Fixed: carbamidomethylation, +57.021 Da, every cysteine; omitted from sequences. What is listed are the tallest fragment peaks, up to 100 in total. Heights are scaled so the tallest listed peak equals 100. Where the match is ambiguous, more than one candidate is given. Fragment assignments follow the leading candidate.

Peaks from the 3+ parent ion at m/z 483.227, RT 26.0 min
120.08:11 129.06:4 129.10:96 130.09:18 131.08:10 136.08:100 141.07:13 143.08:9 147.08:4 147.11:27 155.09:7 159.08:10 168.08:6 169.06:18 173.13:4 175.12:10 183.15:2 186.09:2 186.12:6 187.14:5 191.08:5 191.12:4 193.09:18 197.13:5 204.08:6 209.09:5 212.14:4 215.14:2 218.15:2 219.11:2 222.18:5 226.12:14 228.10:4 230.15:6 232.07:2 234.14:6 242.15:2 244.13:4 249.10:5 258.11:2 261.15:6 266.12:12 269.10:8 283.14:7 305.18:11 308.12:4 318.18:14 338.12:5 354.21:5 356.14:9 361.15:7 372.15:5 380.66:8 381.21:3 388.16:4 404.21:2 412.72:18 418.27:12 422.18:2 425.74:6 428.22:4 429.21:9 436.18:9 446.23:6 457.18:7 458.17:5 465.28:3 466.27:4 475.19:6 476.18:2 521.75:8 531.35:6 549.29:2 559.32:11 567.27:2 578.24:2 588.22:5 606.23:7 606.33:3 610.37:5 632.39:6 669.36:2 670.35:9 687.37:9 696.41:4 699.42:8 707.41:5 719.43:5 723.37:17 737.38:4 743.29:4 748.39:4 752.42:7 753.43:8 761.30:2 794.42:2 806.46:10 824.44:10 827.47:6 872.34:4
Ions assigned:
129.10,y1-H2O
130.09,y1-NH3
131.08,y2++
136.08,Y immonium
147.11,y1
168.08,b2-H2O
169.06,b2-NH3
186.09,b2
244.13,y2-NH3
261.15,y2
308.12,int GYS
318.18,y3
338.12,int SMH-H2O
356.14,int SMH
372.15,b7-H2O++
388.16,b4-H2O
404.21,y7-NH3++
412.72,y7++
428.22,y4-H2O
429.21,y4-NH3
436.18,b8-H2O++
446.23,y4
475.19,b5-H2O
476.18,b5-NH3
521.75,y9++
559.32,y5
606.23,b6-H2O
670.35,y6-NH3
687.37,y6
743.29,b7-H2O
761.30,b7
824.44,y7
872.34,b8-NH3
Match: QGGYSMHQLQGNK - 0.99
PTMs: none
Elemental formula: C60H94N20O20S
Backbone bonds with an ion: 9 of 12
From protein: Arf-GAP with SH3 domain, ANK repeat and PH domain-containing protein 1 (Asap1, Q9QWY8)
Location: 324-336
Organism: Mus musculus

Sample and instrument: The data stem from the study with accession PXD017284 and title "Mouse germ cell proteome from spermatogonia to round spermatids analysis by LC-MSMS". Sample source (organism): Mus musculus. Sample details: material: male germ cells; fraction: fraction 3. The peptides result from digestion with trypsin. Run on Q Exactive HF, fragmented with HCD.